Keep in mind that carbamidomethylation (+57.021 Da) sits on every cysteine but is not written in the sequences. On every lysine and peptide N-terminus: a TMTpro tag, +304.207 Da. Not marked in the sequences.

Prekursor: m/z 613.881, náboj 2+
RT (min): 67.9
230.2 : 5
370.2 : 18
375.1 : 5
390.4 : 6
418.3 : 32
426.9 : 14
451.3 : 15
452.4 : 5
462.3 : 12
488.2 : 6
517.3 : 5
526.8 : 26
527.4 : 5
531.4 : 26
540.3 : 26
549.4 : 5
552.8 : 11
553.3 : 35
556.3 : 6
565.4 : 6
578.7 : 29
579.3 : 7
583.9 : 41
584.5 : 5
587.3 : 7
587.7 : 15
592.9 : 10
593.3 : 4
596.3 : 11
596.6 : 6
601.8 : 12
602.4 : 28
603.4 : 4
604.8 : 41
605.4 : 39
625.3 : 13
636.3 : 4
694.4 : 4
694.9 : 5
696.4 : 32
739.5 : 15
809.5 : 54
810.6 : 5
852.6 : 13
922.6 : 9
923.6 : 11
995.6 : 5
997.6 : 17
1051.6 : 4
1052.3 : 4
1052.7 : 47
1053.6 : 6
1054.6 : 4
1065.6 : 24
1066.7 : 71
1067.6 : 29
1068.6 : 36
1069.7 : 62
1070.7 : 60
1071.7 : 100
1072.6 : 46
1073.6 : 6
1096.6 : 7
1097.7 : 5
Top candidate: LLAHLAER (very high)
Modified residues: only the fixed ones
Molecular formula: C49[13C]7H96N14[15N]2O14
Theoretical neutral mass: 1225.7467 Da
Protein: Adenosine deaminase (KY5_5817, A0A291QHB6)
Location: 245-252
Taxon: Streptomyces formicae
Assignments: 370.2 = b_4++; 375.1 = y_3; 390.4 = a_1; 418.3 = b_1; 426.9 = b_5++; 462.3 = b_6++; 488.2 = y_4; 526.8 = b_7++; 531.4 = b_2; 584.5 = b_3-H2O; 602.4 = b_3; 603.4 = b_3 iso1; 604.8 = prec-H2O++; 625.3 = y_5; 696.4 = y_6; 739.5 = b_4; 809.5 = y_7; 810.6 = y_7 iso1; 852.6 = b_5; 923.6 = b_6; 1052.7 = b_7; 1053.6 = b_7 iso1

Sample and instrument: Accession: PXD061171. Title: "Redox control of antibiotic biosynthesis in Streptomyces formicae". This sample is of Streptomyces formicae origin. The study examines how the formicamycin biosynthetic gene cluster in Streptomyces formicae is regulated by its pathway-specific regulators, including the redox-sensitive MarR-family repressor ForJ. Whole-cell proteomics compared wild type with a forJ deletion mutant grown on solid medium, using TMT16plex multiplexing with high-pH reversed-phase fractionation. The sample: material: whole-cell biomass; medium: SFM agar; time: 5 days growth. Protein digestion was performed with trypsin. Instrument: Orbitrap Eclipse; fragmentation: CID. Fragment m/z values are accurate only to about 0.5.